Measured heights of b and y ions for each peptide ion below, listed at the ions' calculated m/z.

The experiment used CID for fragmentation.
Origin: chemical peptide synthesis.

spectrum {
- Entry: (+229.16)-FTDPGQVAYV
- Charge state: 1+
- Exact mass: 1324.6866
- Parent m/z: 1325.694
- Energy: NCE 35
• 593.313(100) <b3>
• 1208.615(49) <b9>
• 1045.552(43) <b8>
• 974.514(41) <b7>
• 875.446(34) <b6>
• 733.388(17) <y7>
• 478.286(4) <b2>
• 747.387(4) <b5>
• 377.239(1) <b1>
• 848.415(1) <y8>
}

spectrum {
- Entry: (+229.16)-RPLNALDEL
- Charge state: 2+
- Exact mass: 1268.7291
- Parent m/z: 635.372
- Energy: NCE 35
• 505.303(100) <b7 2+>
• 569.825(33) <b8 2+>
• 447.790(6) <b6 2+>
• 386.271(3) <b1>
• 391.248(3) <b5 2+>
• 894.572(3) <b6>
• 1009.599(3) <b7>
• 355.729(2) <b4 2+>
• 781.488(2) <b5>
• 884.472(2) <y8>
• 710.451(1) <b4>
}

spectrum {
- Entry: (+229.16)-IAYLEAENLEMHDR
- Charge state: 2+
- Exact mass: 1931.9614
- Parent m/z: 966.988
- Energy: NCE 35
• 819.481(100) <b5>
• 1114.495(98) <y9>
• 690.439(94) <b4>
• 1590.722(87) <y13>
• 558.245(83) <y4>
• 577.355(83) <b3>
• 414.291(74) <b2>
• 914.415(66) <y7>
• 1243.537(66) <y10>
• 1356.621(60) <y11>
• 1758.857(60) <b13>
• 343.254(51) <b1>
• 1375.731(51) <b10>
• 1519.685(51) <y12>
• 890.518(47) <b6>
• 1019.561(47) <b7>
• 879.932(34) <b13 2+>
• 1043.458(30) <y8>
• 1133.604(26) <b8>
• 1246.688(26) <b9>
• 687.288(21) <y5>
• 800.372(19) <y6>
• 1506.771(15) <b11>
• 457.711(13) <y7 2+>
• 678.814(13) <y11 2+>
• 427.205(11) <y3>
• 822.419(9) <b12 2+>
• 1643.830(9) <b12>
• 795.865(6) <y13 2+>
• 290.146(2) <y2>
}

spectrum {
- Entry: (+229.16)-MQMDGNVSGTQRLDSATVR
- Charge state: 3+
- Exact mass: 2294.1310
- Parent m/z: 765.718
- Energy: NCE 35
• 881.924(100) <b14 2+>
• 780.908(80) <y15 2+>
• 533.304(62) <y5>
• 735.337(59) <b4>
• 906.401(19) <b6>
• 1011.483(19) <b17 2+>
• 1061.017(13) <b18 2+>
• 489.269(12) <b2>
• 648.331(10) <y6>
• 752.397(10) <y14 2+>
• 838.422(8) <y16 2+>
• 960.959(8) <b16 2+>
• 1005.469(8) <b7>
• 620.310(7) <b3>
• 967.971(7) <y18 2+>
• 361.211(6) <b1>
• 602.326(5) <y11 2+>
• 925.440(5) <b15 2+>
• 645.842(4) <y12 2+>
• 792.358(4) <b5>
• 903.942(4) <y17 2+>
• 1092.502(4) <b8>
• 446.272(3) <y4>
• 695.376(3) <y13 2+>
• 824.411(3) <b13 2+>
• 375.235(2) <y3>
• 523.291(2) <y9 2+>
• 573.815(2) <y10 2+>
• 767.869(2) <b12 2+>
• 917.516(2) <y8>
• 1149.523(2) <b9>
• 1250.571(2) <b10>
• 274.187(1) <y2>
}

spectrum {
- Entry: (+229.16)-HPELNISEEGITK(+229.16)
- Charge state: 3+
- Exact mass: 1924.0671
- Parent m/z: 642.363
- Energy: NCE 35
• 668.341(100) <b10 2+>
• 477.323(76) <y2>
• 724.883(73) <b11 2+>
• 775.407(44) <b12 2+>
• 376.276(31) <y1>
• 575.309(18) <b8 2+>
• 776.472(18) <y5>
• 590.407(16) <y3>
• 467.271(13) <b6 2+>
• 410.729(11) <b5 2+>
• 933.536(11) <b6>
• 453.261(9) <y6 2+>
• 610.340(9) <y9 2+>
• 647.429(9) <y4>
• 510.787(7) <b7 2+>
• 367.229(4) <b1>
• 553.319(4) <y8 2+>
• 593.324(4) <b3>
• 992.546(4) <y7>
• 706.409(2) <b4>
• 779.930(2) <y12 2+>
• 820.451(2) <b5>
• 905.514(2) <y6>
• 1020.568(2) <b7>
}

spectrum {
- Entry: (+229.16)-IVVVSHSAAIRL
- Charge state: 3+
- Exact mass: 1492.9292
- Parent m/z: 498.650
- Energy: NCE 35
• 630.393(100) <y6>
• 477.280(58) <y9 2+>
• 727.492(50) <b5>
• 543.361(48) <y5>
• 476.295(44) <b7 2+>
• 640.460(43) <b4>
• 384.230(33) <y7 2+>
• 432.779(30) <b6 2+>
• 541.391(29) <b3>
• 472.324(23) <y4>
• 442.323(19) <b2>
• 427.746(16) <y8 2+>
• 547.332(15) <b9 2+>
• 401.287(11) <y3>
• 767.452(10) <y7>
• 343.254(6) <b1>
• 854.484(6) <y8>
• 511.813(4) <b8 2+>
• 288.203(3) <y2>
• 526.814(3) <y10 2+>
• 603.874(3) <b10 2+>
• 681.925(3) <b11 2+>
• 576.348(2) <y11 2+>
• 953.553(1) <y9>
}

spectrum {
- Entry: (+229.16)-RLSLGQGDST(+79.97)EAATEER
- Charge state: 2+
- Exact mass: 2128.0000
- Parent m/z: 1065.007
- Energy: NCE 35
• 1056.600(100) <b8>
• 805.369(55) <y7>
• 676.326(44) <y6>
• 986.383(39) <y8>
• 594.724(22) <y10 2+>
• 884.552(21) <b6>
• 1073.415(20) <y9>
• 977.951(16) <b16 2+>
• 586.387(15) <b3>
• 941.573(15) <b7>
• 534.252(14) <y4>
• 605.289(13) <y5>
• 1373.522(12) <y12>
• 756.493(11) <b5>
• 762.866(11) <b12 2+>
• 848.909(11) <b14 2+>
• 386.271(10) <b1>
• 433.204(10) <y3>
• 1453.689(10) <b11>
• 872.375(9) <y16 2+>
• 913.430(9) <b15 2+>
• 1430.543(9) <y13>
• 1954.896(9) <b16>
• 699.471(8) <b4>
• 1143.632(8) <b9>
• 1245.463(7) <y11>
• 1524.726(6) <b12>
• 499.355(5) <b2>
• 572.320(5) <b9 2+>
• 623.235(5) <y11 2+>
• 662.827(5) <b10 2+>
• 815.833(5) <y15 2+>
• 1188.442(5) <y10>
• 1543.627(5) <y14>
• 1595.763(5) <b13>
• 1743.743(5) <y16>
• 1825.853(5) <b15>
• 528.804(4) <b8 2+>
• 715.775(4) <y13 2+>
• 727.348(4) <b11 2+>
• 772.317(4) <y14 2+>
• 1630.659(4) <y15>
• 304.162(3) <y2>
• 537.211(3) <y9 2+>
• 687.264(3) <y12 2+>
• 798.385(2) <b13 2+>
• 1696.810(1) <b14>
}

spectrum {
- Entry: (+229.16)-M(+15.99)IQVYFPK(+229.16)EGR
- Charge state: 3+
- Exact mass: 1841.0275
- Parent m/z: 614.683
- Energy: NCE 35
• 805.954(100) <b9 2+>
• 232.140(46) <y2>
• 733.422(30) <y10 2+>
• 815.494(27) <y5>
• 408.250(24) <y5 2+>
• 717.417(20) <b4>
• 481.785(15) <y6 2+>
• 834.465(12) <b10 2+>
• 563.316(11) <y7 2+>
• 880.480(11) <b5>
• 718.441(9) <y4>
• 377.206(7) <b1>
• 676.880(7) <y9 2+>
• 962.562(7) <y6>
• 741.433(6) <b8 2+>
• 490.290(5) <b2>
• 618.348(5) <b3>
• 1027.548(5) <b6>
• 1125.625(5) <y7>
• 361.183(2) <y3>
• 1224.694(1) <y8>
}

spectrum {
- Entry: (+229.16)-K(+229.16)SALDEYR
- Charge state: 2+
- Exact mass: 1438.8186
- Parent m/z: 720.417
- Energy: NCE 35
• 973.608(100) <b5>
• 338.182(52) <y2>
• 467.225(44) <y3>
• 1102.651(41) <b6>
• 487.308(23) <b5 2+>
• 633.361(16) <b7 2+>
• 587.428(14) <b1>
• 582.252(12) <y4>
• 551.829(11) <b6 2+>
• 853.405(10) <y7>
• 674.460(8) <b2>
• 1265.714(8) <b7>
• 695.336(7) <y5>
• 745.497(5) <b3>
• 858.581(5) <b4>
• 429.794(4) <b4 2+>
• 766.373(4) <y6>
}

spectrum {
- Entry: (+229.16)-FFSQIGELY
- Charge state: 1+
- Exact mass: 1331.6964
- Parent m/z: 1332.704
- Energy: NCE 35
• 1038.546(100) <b7>
• 1151.630(87) <b8>
• 739.398(44) <b4>
• 852.482(43) <b5>
• 909.503(19) <b6>
• 524.307(9) <b2>
• 611.339(9) <b3>
• 377.239(2) <b1>
}

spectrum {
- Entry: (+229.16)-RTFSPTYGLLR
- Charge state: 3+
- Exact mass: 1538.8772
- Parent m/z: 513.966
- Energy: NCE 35
• 626.848(100) <b9 2+>
• 683.390(93) <b10 2+>
• 570.306(71) <b8 2+>
• 621.372(47) <y5>
• 458.309(42) <y4>
• 819.472(34) <y7>
• 722.420(28) <y6>
• 175.119(25) <y1>
• 361.713(20) <y6 2+>
• 401.287(16) <y3>
• 410.240(16) <y7 2+>
• 460.264(15) <b6 2+>
• 541.795(9) <b7 2+>
• 1139.605(7) <b8>
• 288.203(6) <y2>
• 317.697(6) <b3 2+>
• 634.387(6) <b3>
• 193.639(5) <b1 2+>
• 244.163(5) <b2 2+>
• 409.740(5) <b5 2+>
• 487.319(5) <b2>
• 721.419(5) <b4>
• 906.504(5) <y8>
• 1053.573(5) <y9>
• 229.658(4) <y4 2+>
• 919.520(4) <b6>
• 1252.689(4) <b9>
• 311.190(2) <y5 2+>
• 386.271(2) <b1>
• 453.756(2) <y8 2+>
• 577.814(2) <y10 2+>
• 201.147(1) <y3 2+>
• 1154.620(1) <y10>
}

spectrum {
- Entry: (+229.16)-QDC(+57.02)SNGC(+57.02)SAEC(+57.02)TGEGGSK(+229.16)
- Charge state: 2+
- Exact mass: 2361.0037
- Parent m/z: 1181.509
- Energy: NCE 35
• 1024.493(100) <y8>
• 473.256(69) <b2>
• 1338.525(62) <b10>
• 577.351(57) <y4>
• 763.415(42) <y6>
• 864.462(42) <y7>
• 834.361(36) <b5>
• 1889.763(36) <y16>
• 1785.668(35) <b14>
• 1311.605(33) <y11>
• 1153.536(30) <y9>
• 1138.445(25) <b8>
• 1528.657(25) <y13>
• 1224.573(23) <y10>
• 1051.413(19) <b7>
• 633.286(17) <b3>
• 1209.483(16) <b9>
• 1498.556(16) <b11>
• 891.383(15) <b6>
• 865.370(13) <y15 2+>
• 1642.700(13) <y14>
• 376.276(12) <y1>
• 1986.743(12) <b17>
• 706.393(11) <y5>
• 1599.604(11) <b12>
• 1656.625(11) <b13>
• 358.229(10) <b1>
• 1471.635(9) <y12>
• 520.329(8) <y3>
• 764.832(8) <y13 2+>
• 720.318(7) <b4>
• 1842.689(7) <b15>
• 1729.732(6) <y15>
• 463.308(5) <y2>
• 1899.710(5) <b16>
}